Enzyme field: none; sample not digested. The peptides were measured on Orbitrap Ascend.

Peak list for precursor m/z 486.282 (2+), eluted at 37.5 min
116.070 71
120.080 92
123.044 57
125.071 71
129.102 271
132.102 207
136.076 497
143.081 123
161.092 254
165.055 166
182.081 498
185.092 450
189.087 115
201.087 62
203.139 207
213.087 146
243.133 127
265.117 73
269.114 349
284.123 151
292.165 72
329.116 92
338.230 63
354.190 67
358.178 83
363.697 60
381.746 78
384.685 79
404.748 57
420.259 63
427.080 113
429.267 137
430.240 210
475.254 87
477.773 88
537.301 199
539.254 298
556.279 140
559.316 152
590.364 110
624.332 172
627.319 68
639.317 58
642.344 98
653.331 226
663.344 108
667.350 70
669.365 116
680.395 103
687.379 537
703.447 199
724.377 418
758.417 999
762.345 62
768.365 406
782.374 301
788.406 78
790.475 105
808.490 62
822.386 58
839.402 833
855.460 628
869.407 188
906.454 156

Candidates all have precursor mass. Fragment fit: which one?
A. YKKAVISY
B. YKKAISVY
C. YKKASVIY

A = YKKAVISY. Tally of matched b and y ions: 10 for A, 7 for B and 7 for C.

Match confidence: 99%
Fragment ions: 182.081 y1 +Y; 269.114 y2 +S; 680.395 y6; 808.490 y7 +K; 404.748 y7 2+; 292.165 b2 +YK; 420.259 b3 +K; 590.364 b5 +AV; 703.447 b6 +I; 790.475 b7 +S; 136.076 imm(Y)
Likely interfering peptide: DPAQRAEAL [z=2] - 132.102 y1; 203.139 y2; 213.087 b2; 284.123 b3; 559.316 y5; 639.317 b6; 687.379 y6; 758.417 y7; 768.365 b7; 839.402 b8; 855.460 y8